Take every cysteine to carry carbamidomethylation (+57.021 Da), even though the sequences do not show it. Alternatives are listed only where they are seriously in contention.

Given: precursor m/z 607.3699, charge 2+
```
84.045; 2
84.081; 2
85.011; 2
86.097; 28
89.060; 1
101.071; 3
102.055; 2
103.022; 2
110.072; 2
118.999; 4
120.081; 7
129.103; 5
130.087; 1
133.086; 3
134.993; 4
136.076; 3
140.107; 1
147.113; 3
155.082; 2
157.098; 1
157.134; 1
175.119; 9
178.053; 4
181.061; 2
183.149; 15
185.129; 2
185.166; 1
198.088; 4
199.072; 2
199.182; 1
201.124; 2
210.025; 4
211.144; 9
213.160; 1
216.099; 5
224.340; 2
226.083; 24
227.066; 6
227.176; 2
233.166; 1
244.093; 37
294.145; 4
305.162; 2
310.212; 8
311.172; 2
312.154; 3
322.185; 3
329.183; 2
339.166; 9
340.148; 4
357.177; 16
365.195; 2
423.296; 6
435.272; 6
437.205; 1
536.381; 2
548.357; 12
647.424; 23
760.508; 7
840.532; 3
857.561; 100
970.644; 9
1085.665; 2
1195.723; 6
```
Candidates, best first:
1) QDIPIVIIFR - 99%
Calculated mass: 1212.7230 Da
Precursor mass error: +1.8 ppm
Intensity explained: 82%
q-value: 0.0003
Protein match: DNA-directed RNA polymerase II subunit RPB2 (RPB2, P08518)
Species: Saccharomyces cerevisiae
Measured neutral mass: 1212.725 Da
Residues whose order the peaks leave open: none
Marked peaks: 84.045 Imm-Q-NH3; 86.097 Imm-L/I; 101.071 a1+; 120.081 Imm-F; 175.119 y1+; 183.149 IP-CO internal; 185.166 IV-CO internal; 199.182 II-CO internal; 211.144 IP internal; 213.160 IV internal; 216.099 a2+; 226.083 b2-H2O+; 227.066 b2-NH3+; 227.176 II internal; 244.093 b2+; 305.162 y2-NH3+; 310.212 PIV internal; 322.185 y2+; 329.183 a3+; 339.166 b3-H2O+; 340.148 b3-NH3+; 357.177 b3+; 423.296 IPIV internal; 435.272 y3+; 437.205 b4-NH3+; 536.381 PIVII internal; 548.357 y4+; 647.424 y5+; 760.508 y6+; 840.532 y7-NH3+; 857.561 y7+; 970.644 y8+; 1085.665 y9+

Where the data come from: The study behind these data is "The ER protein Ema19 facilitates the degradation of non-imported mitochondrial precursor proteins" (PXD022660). The study covers Chlamydomonas reinhardtii and Saccharomyces cerevisiae. Sample details: material: cell lysate; medium: full medium with 2% glucose; extract: GFP-Trap co-immunoprecipitation, on-bead tryptic digest. Digestion of the proteins employed trypsin. Note that the instrument was Q Exactive HF. Note that fragments of known charge are reported as if singly charged.